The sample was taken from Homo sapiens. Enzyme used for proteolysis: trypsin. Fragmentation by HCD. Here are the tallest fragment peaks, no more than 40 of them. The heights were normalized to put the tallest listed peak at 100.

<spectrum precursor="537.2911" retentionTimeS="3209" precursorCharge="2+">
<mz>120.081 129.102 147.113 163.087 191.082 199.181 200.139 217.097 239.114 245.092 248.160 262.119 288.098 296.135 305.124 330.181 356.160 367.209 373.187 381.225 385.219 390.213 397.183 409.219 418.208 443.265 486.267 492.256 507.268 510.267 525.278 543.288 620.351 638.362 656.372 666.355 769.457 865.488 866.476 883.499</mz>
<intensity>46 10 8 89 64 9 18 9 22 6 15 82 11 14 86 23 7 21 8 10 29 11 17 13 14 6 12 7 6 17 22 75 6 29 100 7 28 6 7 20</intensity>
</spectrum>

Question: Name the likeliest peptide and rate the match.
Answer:
  (carb)-FNILGTHTK, probability 99%

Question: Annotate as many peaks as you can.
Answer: 147.113 y1, 248.160 y2, 385.219 y3, 486.267 y4, 543.288 y5, 656.372 y6, 769.457 y7, 883.499 y8, 191.082 b1, 305.124 b2, 418.208 b3, 129.102 y1-H2O, 367.209 y3-H2O, 525.278 y5-H2O, 638.362 y6-H2O, 865.488 y8-H2O, 866.476 y8-NH3, 288.098 b2-NH3, 163.087 a1, 390.213 a3, 239.114 int(TH), 296.135 int(GTH), 397.183 int(GTHT), 409.219 int(LGTH), 120.081 imm. F

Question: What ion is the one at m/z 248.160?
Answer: The ion at m/z 248.160 is y2, corresponding to the last 2 residues (TK), charge 1+.